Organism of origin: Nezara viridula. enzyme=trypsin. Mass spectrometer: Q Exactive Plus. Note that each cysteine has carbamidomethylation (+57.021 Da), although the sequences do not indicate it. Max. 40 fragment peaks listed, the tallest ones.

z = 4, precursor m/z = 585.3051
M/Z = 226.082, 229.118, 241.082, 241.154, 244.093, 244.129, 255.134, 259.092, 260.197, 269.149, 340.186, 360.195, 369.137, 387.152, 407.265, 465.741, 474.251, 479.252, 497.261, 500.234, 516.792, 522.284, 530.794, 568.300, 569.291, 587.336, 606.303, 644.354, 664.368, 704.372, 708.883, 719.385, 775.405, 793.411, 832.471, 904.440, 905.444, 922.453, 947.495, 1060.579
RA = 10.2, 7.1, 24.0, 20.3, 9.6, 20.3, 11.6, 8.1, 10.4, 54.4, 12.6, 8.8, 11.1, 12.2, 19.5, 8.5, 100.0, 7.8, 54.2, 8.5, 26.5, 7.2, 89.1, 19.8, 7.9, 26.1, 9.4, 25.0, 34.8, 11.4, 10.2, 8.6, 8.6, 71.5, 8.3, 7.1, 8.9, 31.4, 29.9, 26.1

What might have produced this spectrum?
KDPQHIIDIINEEEEQFLK
Match probability: 99%
Not ruled out: none

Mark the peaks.
226.082 int(NE-H2O), 229.118 int(ID), 241.082 int(EE-H2O), 244.093 int(NE), 244.129 b2+, 259.092 int(EE), 260.197 y2+, 360.195 b6++, 387.152 int(EEQ), 407.265 y3+, 465.741 b8-NH3++, 474.251 b8++, 522.284 b9-NH3++, 530.794 b9++, 587.336 b10++, 606.303 b5+, 644.354 b11++, 664.368 y5+, 704.372 int(PQHIID), 708.883 b12++, 719.385 b6+, 775.405 y6-H2O+, 793.411 y6+, 832.471 b7+, 904.440 y7-H2O+, 922.453 y7+, 947.495 b8+, 1060.579 b9+